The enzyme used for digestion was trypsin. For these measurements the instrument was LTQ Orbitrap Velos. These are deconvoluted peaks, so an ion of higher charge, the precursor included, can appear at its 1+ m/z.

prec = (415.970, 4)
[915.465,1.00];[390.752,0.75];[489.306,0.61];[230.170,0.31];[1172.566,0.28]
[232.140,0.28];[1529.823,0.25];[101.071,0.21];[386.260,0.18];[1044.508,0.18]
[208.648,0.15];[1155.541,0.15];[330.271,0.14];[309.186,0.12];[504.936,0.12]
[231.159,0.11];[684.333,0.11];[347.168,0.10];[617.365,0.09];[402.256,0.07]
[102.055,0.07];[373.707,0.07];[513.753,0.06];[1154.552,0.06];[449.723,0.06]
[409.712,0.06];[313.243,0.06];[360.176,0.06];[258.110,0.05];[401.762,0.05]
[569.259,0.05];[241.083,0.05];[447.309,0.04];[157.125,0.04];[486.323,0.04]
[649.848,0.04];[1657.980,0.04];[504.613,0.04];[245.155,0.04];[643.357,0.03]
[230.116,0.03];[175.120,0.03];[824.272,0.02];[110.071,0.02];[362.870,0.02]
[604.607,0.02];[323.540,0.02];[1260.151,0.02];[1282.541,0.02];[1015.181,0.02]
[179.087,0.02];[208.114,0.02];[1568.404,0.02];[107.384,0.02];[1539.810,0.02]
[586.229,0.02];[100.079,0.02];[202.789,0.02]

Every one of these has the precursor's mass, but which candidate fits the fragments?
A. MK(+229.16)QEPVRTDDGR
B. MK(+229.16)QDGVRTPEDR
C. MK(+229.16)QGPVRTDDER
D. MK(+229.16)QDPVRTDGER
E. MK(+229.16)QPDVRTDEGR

MK(+229.16)QEPVRTDDGR, labeled A. Matches among the b and y ions: 14 for A, 8 for B, 8 for C, 8 for D and 9 for E.

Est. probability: 99%
Labelled peaks: 101.071 Imm-Q; 102.055 Imm-E; 175.120 y1; 230.116 QE-CO internal; 230.170 intact tag; 232.140 y2; 245.155 b2(2+); 258.110 QE internal; 309.186 b3(2+); 347.168 y3; 360.176 y6(2+); 373.707 b4(2+); 409.712 y7(2+); 449.723 y8-NH3(2+); 486.323 K(+229.16)Q internal; 489.306 b2; 513.753 y9-H2O(2+); 617.365 b3; 684.333 PVRTDD internal; 915.465 y8; 1044.508 y9; 1154.552 y10-H2O; 1155.541 y10-NH3; 1172.566 y10; 1529.823 y11